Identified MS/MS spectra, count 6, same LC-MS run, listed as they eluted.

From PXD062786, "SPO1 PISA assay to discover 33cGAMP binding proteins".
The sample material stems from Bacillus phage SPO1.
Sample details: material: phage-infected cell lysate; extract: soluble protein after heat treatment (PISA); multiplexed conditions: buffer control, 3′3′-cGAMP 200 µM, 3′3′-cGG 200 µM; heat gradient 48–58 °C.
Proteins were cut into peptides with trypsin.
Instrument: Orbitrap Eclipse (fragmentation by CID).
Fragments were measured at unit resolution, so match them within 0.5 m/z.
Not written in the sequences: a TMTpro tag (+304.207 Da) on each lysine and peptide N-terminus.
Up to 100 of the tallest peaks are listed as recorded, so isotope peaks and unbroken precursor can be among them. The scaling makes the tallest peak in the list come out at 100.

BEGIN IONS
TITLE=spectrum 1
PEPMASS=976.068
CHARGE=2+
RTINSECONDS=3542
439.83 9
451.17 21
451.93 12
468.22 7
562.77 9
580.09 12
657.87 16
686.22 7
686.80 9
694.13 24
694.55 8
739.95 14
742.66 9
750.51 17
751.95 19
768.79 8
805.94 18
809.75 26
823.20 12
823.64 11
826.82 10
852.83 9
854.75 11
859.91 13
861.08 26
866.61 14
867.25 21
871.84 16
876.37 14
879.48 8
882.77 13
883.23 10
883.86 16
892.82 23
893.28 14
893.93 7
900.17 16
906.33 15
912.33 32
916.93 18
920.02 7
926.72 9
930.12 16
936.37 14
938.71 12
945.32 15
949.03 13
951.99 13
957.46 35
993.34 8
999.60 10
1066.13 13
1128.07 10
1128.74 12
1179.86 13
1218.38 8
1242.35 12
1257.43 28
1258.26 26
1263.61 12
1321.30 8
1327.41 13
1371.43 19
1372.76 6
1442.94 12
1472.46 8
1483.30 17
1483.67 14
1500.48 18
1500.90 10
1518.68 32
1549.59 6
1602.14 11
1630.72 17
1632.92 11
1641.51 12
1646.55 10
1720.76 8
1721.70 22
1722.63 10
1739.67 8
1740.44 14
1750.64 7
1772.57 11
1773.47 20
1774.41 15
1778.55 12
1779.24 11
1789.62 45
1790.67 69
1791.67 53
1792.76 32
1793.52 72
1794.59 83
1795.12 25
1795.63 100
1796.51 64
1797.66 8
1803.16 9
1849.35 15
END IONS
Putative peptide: YKVEENEK, 0.90
Backbone bonds with an ion: 7 of 7
Fragment ions:
451.17,y1
468.22,b1
580.09,y2
686.22,b6++
694.13,y3
823.20,y4
883.23,b2-NH3
900.17,b2
999.60,b3
1257.43,b5
1258.26,b5 M+1
1371.43,b6
1483.67,y7
1500.48,b7

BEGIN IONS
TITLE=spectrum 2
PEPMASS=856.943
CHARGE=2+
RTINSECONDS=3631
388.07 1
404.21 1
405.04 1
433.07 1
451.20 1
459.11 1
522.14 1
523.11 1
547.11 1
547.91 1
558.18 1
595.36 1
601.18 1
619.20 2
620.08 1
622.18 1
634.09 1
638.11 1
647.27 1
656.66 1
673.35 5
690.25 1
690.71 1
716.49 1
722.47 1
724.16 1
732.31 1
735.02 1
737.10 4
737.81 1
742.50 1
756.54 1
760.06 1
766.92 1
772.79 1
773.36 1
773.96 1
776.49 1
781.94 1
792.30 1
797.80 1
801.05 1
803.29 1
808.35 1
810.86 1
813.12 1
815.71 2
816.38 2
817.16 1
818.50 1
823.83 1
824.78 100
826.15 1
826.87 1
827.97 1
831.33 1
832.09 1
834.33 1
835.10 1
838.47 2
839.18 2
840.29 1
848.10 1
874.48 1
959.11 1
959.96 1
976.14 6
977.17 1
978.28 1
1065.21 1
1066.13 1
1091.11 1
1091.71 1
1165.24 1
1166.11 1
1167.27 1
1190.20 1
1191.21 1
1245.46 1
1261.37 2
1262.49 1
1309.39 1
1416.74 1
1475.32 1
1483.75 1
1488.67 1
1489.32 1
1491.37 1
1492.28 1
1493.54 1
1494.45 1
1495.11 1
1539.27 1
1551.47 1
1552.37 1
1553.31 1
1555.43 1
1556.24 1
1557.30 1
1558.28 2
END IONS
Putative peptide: M[Oxidation]AVDQLTTETQR, 0.90
Backbone bonds with an ion: 1 of 11
Fragment ions:
737.10,b4
976.14,y8
977.17,y8 M+1

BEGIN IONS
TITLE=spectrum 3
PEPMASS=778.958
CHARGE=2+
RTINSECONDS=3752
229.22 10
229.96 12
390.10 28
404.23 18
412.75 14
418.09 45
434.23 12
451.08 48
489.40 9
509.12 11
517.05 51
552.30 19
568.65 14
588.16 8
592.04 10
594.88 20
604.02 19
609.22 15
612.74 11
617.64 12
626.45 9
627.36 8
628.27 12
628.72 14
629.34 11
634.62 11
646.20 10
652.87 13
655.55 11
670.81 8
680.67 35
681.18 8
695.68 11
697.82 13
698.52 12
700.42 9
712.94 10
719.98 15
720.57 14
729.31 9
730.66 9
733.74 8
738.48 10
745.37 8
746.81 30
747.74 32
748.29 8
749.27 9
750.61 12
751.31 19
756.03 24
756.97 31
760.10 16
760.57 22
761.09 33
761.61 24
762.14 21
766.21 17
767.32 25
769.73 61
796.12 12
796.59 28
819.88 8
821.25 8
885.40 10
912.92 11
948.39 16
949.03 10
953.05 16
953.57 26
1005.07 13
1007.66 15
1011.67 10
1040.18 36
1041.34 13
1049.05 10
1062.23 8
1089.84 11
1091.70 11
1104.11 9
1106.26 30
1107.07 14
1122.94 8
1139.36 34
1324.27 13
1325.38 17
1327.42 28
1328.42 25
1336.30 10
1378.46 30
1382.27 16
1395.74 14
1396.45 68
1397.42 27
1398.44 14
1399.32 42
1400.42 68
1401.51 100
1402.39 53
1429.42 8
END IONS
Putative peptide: LVSSEQGTK, 0.98
Backbone bonds with an ion: 6 of 8
Fragment ions:
390.10,a1
418.09,b1
451.08,y1
517.05,b2
552.30,y2
604.02,b3
609.22,y3
769.73,prec-H2O++
948.39,b6
1040.18,y7
1041.34,y7 M+1
1106.26,b8
1107.07,b8 M+1
1139.36,y8

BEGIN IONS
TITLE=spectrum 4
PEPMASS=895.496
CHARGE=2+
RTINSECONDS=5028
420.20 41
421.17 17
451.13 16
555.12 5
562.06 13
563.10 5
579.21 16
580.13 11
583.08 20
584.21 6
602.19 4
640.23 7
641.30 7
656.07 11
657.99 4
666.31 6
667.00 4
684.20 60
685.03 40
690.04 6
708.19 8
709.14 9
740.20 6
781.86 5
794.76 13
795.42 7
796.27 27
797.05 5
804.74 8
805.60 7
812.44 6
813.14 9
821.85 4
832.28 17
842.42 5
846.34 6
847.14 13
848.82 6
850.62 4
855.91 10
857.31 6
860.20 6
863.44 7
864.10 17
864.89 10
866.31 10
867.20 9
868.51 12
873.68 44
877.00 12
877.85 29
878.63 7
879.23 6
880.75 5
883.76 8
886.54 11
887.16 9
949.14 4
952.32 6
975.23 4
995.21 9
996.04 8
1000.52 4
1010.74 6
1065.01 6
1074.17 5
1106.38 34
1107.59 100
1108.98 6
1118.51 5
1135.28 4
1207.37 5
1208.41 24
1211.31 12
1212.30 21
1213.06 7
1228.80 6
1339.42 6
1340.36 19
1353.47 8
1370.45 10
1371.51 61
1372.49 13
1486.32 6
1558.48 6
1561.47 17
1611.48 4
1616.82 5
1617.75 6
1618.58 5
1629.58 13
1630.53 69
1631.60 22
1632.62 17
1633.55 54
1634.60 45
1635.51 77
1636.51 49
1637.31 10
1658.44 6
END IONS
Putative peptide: DYTPLTSEQK, 0.99
Backbone bonds with an ion: 7 of 9
Fragment ions:
420.20,b1
451.13,y1
555.12,a2
562.06,y2-NH3
563.10,y2-NH3 M+1
579.21,y2
583.08,b2
584.21,b2 M+1
656.07,a3
666.31,b3-H2O
684.20,b3
708.19,y3
795.42,y4
866.31,a5
879.23,y5-NH3
886.54,prec-H2O++
887.16,prec-NH3++
995.21,b6
1106.38,y7
1211.31,b8
1339.42,b9
1370.45,y9

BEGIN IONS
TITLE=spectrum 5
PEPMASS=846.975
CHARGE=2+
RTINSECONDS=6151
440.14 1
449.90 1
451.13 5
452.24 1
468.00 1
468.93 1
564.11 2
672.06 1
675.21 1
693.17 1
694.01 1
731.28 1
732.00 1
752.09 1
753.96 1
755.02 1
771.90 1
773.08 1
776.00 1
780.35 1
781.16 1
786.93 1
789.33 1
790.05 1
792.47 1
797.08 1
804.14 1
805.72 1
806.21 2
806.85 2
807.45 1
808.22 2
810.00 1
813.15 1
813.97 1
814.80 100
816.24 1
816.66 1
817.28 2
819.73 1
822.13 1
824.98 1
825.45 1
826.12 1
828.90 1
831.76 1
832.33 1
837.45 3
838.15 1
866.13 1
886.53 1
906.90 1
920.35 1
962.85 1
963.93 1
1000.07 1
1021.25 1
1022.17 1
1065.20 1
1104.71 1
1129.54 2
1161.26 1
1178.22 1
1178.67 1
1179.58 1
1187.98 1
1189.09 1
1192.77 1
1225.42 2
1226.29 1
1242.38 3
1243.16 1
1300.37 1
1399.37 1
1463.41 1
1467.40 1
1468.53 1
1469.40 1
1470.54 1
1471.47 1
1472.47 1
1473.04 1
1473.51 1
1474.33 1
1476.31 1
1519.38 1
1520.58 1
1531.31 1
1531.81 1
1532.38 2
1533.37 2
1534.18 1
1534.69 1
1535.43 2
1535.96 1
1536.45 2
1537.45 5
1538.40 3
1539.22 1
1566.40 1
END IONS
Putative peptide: YGM[Oxidation]TINELK, 0.90
Backbone bonds with an ion: 2 of 8
Fragment ions:
451.13,y1
452.24,y1 M+1
564.11,y2
1242.38,b8

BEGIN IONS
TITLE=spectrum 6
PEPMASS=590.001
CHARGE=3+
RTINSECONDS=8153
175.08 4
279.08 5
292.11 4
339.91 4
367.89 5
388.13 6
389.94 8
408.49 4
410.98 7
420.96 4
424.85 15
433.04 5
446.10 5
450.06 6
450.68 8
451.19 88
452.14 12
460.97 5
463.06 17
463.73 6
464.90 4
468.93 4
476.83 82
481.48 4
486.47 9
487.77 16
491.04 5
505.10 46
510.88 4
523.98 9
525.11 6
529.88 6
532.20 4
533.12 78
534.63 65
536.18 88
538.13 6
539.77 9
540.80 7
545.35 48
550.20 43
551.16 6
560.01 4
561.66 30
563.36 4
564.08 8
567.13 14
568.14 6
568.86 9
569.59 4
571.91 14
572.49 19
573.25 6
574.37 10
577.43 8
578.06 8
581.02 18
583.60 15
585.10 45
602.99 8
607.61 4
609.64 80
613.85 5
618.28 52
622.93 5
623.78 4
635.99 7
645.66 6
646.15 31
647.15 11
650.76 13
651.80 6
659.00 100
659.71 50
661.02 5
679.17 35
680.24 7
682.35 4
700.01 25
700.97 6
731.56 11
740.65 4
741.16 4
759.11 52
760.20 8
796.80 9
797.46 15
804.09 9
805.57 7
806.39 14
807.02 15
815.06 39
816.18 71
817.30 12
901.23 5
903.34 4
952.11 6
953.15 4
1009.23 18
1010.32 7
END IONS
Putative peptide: LDILGHDDPTVIR, 0.99
Backbone bonds with an ion: 9 of 12
Fragment ions:
476.83,y8++ or b6++
505.10,y9++ or a2
533.12,b2
534.63,b7++
561.66,y10++
567.13,y5-H2O
585.10,y5
618.28,y11++ or a3
646.15,b3
647.15,b3 M+1
700.01,y6
700.97,y6 M+1
740.65,b11++
759.11,b4
760.20,b4 M+1
797.46,b12++
815.06,y7
816.18,b5
817.30,b5 M+1
952.11,y8
953.15,y8 M+1
1009.23,y9
1010.32,y9 M+1